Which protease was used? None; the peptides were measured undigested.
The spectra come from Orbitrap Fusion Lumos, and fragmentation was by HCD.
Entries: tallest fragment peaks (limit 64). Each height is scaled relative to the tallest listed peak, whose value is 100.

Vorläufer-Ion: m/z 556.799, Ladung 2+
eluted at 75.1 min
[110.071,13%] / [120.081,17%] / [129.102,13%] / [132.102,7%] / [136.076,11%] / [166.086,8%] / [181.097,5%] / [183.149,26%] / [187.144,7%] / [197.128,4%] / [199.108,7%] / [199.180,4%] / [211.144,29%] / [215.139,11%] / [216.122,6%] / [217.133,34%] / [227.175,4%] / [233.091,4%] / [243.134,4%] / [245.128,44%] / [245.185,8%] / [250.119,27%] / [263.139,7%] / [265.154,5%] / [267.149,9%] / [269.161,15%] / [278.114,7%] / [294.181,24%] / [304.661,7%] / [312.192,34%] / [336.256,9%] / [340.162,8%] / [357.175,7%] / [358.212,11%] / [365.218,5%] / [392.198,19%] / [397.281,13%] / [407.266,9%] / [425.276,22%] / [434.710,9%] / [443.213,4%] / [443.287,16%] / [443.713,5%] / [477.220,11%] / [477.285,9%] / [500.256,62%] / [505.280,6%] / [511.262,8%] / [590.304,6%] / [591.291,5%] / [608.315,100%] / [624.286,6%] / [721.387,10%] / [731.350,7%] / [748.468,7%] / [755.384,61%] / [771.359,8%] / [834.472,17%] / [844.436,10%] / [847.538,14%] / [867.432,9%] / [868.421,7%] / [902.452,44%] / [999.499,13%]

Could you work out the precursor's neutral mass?
1111.583 Da = 2 × (m/z − 1.00728).

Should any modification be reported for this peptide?
No modifications to list.

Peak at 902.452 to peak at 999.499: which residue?
Subtraction gives 97.047, which matches the residue mass of proline (P) (97.053).

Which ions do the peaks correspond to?
132.102,y1 +I
269.161,y2 +H
511.262,y4 +NQ
608.315,y5 +P
304.661,y5 2+
755.384,y6 +F
902.452,y7 +F
999.499,y8 +P
500.256,y8 2+
211.144,b2 +LP
358.212,b3 +F
505.280,b4 +F
844.436,b7 +PNQ
591.291,y5-NH3
443.213,y7-NH3 2+
183.149,a2
477.285,a4
217.133,internal PF-CO
245.128,internal PF
340.162,internal PNQ
392.198,internal PFF
477.220,internal PNQH
731.350,internal PFFPNQ
110.071,immonium H
120.081,immonium F

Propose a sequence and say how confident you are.
LPFFPNQHI
Estimated confidence: 99%